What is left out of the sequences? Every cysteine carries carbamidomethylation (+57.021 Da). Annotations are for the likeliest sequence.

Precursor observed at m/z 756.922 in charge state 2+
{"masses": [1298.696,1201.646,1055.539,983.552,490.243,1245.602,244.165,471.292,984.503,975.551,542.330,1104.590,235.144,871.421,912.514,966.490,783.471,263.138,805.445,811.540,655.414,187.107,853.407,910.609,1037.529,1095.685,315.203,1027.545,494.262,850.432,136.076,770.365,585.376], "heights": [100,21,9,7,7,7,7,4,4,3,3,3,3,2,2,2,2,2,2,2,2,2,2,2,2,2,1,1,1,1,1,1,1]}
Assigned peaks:
1298.70 → y12
1201.65 → y11
244.17 → y2
984.50 → b9
975.55 → y9
1104.59 → y10
966.49 → b9-H2O
805.45 → y7
315.20 → y3
494.26 → int. PPEGI
Potential peptides:
1. ITPPEGIEFTIAPK, secure, 99%
Modifications: none
Backbone bonds with an ion: 8 of 13
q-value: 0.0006
Organism: Schaalia odontolytica
Measured neutral mass: 1511.829 Da
Peptide ends: one end was not made by the enzyme
Residues whose order the peaks leave open: I1-T2, G6-I7, E8-F9, T10-I11, P13-K14

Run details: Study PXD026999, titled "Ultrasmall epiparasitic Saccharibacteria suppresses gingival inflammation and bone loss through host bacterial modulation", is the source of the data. Sample: Schaalia odontolytica. Recorded for this sample: material: cell wall; medium: brain heart infusion (BHI) broth; time: 24 h growth; extract: mutanolysin-released cell wall proteins. Proteins were subjected to digestion with trypsin. Measurements were performed with Orbitrap Fusion as the instrument.